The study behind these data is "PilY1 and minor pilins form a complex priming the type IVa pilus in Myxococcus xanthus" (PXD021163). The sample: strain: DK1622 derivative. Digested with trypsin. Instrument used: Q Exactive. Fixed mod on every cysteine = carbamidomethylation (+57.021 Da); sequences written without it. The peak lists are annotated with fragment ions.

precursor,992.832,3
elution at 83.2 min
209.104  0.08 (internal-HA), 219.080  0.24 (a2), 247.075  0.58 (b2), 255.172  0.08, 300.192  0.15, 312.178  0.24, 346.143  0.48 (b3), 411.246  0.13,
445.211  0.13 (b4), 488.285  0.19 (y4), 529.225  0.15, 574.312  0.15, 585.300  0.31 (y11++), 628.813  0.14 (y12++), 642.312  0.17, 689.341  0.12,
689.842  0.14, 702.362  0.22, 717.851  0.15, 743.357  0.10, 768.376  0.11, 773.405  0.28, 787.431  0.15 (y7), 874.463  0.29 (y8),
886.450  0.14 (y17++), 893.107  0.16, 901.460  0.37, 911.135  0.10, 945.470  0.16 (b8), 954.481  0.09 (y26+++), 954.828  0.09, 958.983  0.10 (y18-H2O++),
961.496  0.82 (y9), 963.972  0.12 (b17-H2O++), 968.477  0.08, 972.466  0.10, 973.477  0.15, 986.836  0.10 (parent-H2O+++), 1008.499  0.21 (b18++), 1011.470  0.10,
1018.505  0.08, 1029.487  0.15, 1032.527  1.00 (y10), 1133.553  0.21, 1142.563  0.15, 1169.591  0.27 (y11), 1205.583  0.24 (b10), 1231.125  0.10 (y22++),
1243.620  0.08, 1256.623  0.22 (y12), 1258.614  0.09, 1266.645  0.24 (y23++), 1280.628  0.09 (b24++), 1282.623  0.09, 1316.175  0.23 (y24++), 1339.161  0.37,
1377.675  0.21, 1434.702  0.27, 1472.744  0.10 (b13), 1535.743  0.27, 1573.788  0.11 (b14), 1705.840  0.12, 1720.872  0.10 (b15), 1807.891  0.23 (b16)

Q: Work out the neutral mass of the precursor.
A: The expression (m/z − 1.00728) × 3 evaluates to 2975.474 Da.

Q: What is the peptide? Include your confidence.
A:
1) DMVVACLRPYPGLTFSHASSGLEAIER (99%)
Looks chimeric with: SLVPGSTGELTGTAGITGPFTMQAQYVHR (3+, m/z 992.84): 300.192 b3, 312.178 y2, 411.246 y3, 574.312 y4, 773.405 y6, 901.460 y7, 1133.553 y9, 1377.675 y11, 1434.702 y12, 1535.743 y13, 1705.840 y15